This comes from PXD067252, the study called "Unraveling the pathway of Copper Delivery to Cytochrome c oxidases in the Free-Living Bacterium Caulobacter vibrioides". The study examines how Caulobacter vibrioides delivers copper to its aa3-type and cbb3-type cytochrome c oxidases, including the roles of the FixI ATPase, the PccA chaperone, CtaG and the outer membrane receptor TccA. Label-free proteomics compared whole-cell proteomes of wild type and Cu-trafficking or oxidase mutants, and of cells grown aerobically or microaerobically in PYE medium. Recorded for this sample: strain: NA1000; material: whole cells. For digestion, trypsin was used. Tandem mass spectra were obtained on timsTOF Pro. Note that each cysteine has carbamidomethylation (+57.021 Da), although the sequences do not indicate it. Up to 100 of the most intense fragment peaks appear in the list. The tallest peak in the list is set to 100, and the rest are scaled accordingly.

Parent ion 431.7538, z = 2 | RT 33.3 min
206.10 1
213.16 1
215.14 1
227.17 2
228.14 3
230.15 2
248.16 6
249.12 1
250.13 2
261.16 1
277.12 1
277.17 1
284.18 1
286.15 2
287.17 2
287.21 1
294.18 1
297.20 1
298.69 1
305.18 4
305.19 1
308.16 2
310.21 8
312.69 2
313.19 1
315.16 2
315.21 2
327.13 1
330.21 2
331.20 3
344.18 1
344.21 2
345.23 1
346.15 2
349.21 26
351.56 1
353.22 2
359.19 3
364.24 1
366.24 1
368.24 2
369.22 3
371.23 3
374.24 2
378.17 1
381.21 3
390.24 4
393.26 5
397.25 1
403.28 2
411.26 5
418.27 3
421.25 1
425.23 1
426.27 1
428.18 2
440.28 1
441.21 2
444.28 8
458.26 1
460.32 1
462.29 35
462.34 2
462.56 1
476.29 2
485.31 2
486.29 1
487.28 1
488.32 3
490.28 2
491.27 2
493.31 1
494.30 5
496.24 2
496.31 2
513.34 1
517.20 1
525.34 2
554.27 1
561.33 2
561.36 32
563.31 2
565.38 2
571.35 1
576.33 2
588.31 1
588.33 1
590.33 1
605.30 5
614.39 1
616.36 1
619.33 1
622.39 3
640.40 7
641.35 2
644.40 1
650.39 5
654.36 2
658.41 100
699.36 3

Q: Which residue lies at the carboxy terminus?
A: Lysine, i.e. K.

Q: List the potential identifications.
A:
- GFPVLTTK | 99%

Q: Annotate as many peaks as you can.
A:
213.16 internal VL
215.14 internal LT
230.15 y2-H2O
248.16 y2
310.21 internal PVL
331.20 y3-H2O
349.21 y3
411.26 internal PVLT
444.28 y4-H2O
462.29 y4
561.36 y5
640.40 y6-H2O
658.41 y6

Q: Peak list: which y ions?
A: y2, y3, y4, y5 and y6.

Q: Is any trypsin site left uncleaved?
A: None were missed.